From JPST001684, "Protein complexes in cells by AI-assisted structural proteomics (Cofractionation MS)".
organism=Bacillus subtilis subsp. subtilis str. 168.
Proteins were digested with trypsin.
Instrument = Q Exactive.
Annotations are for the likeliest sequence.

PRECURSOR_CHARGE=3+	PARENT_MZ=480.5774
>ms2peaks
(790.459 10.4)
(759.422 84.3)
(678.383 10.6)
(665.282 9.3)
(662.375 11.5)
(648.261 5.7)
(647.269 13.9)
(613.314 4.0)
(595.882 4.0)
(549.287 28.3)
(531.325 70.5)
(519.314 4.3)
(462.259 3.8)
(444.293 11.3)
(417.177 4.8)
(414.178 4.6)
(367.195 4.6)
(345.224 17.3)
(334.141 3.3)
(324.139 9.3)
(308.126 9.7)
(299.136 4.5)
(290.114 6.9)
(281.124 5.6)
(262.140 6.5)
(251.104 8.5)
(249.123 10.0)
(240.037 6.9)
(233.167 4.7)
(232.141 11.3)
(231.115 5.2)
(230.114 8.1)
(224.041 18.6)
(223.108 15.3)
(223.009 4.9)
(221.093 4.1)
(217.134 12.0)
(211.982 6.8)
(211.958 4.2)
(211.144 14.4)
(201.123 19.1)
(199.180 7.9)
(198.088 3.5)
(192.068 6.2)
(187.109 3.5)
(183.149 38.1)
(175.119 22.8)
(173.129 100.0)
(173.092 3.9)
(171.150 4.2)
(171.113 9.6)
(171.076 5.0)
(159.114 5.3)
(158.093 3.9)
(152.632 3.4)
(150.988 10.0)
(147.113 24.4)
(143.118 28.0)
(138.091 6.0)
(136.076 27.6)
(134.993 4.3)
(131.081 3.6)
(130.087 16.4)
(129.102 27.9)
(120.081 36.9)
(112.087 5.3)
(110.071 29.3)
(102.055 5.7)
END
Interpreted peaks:
* 175.119 = y1 +R
* 232.141 = y2 +G
* 345.224 = y3 +L
* 444.293 = y4 +V
* 531.325 = y5 +S
* 678.383 = y6 +F
* 414.178 = b3 +EFH
* 665.282 = b5 +HN
* 158.093 = y1-NH3
* 647.269 = b5-H2O
* 648.261 = b5-NH3
* 324.139 = b5-H2O^2
* 102.055 = a1
* 249.123 = a2
* 110.071 = imm H
* 112.087 = imm R-NH3
* 120.081 = imm F
Top hit: EFHHNPFSVLGR 99%
PTMs: none
Share of listed intensity explained: 29%
Cleavages seen: 8 of 11
Order not fixed by the main ion series: E1-H3, H4-N5